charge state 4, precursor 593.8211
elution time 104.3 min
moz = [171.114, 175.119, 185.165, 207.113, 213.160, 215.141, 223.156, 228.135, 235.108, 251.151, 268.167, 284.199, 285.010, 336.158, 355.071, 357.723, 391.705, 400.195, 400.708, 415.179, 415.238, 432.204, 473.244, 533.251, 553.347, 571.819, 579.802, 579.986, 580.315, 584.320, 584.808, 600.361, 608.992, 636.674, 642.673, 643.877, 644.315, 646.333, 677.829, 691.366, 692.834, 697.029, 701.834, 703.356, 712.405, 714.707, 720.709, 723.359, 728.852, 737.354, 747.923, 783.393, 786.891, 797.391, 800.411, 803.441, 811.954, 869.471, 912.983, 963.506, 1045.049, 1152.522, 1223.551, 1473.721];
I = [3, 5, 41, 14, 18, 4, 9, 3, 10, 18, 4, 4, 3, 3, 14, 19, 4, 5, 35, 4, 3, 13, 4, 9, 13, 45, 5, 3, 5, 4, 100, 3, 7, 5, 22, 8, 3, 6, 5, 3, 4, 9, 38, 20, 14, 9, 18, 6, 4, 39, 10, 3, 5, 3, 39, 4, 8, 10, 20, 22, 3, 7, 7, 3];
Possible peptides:
1) LVAYTSDQAHSSVERAGLIGGIK (confidence 90%)
Mods: none; Molecular formula: C103H170N30O34; Calculated monoisotopic mass: 2371.2496 Da; Bonds covered: 10 of 22; Taxon: Mus musculus; Observed mass: 2371.255 Da; Stretches of unproven order: L1-V2, S12-K23
What each peak is: {"a2": 185.17, "b2": 213.16, "IGG internal": 228.14, "b3": 284.20, "AYT internal": 336.16, "y17^3+": 579.99, "y17^3+ isotope": 580.32, "y12^2+": 600.36, "y18^3+": 608.99, "y19^3+": 642.67, "y13^2+": 643.88, "y20^3+": 697.03, "y14^2+": 712.41, "y21^3+": 720.71, "y15^2+": 747.92, "y16-17^2+": 803.44, "y16^2+": 811.95, "y17^2+": 869.47, "y18^2+": 912.98, "y19^2+": 963.51, "y20^2+": 1045.05}
Likely interfering peptide: HLSSVSRVYEEDAVPGLTPC[+57.0215]R (4+, m/z 593.80): y1 175.12, b2 251.15, y3 432.20, y4 533.25, y5 646.33, y6 703.36, y7 800.41

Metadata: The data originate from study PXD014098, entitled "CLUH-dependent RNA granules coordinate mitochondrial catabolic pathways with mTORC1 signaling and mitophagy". Source organism: Mus musculus. Sample conditions: material: primary hepatocytes; genotype: liver-specific Cluh knockout. Protease: trypsin. Spectra were acquired by HCD fragmentation; the instrument was Q Exactive.